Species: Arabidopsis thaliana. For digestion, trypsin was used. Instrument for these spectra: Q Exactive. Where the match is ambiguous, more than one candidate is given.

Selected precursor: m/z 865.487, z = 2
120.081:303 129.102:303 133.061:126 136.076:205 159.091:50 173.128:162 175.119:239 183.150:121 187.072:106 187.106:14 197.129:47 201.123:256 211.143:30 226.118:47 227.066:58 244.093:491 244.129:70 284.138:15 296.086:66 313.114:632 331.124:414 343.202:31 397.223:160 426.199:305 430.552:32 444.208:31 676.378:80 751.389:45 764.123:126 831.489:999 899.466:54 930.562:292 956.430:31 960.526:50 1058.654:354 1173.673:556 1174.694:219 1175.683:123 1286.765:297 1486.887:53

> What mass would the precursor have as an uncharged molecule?
Computed: 1728.959 Da. Method: (m/z − 1.00728) × 2.

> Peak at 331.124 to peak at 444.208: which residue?
Peak-to-peak difference 113.084; matches leucine or isoleucine (L/I), residue mass 113.084.

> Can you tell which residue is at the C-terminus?
The residue is arginine (R).

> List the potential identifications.
DQSLIDKVPWLIFR
Certainty: 0.99

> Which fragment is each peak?
y(6)+: 831.489
b(3)-H2O+: 313.114
y(9)+: 1173.673
b(2)+: 244.093
b(3)+: 331.124
y(8)+: 1058.654
b(4)-H2O+: 426.199
immonium F: 120.081
y(10)+: 1286.765
y(7)+: 930.562
internal SL: 201.123
y(1)+: 175.119
internal SL-CO: 173.128
internal PWL: 397.223
internal DK: 244.129
b(2)-NH3+: 227.066
b(8)+: 899.466
y(12)+: 1486.887
immonium W: 159.091
internal VP: 197.129
b(4)+: 444.208
internal PW: 284.138

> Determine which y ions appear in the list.
y1, y6, y7, y8, y9, y10 and y12.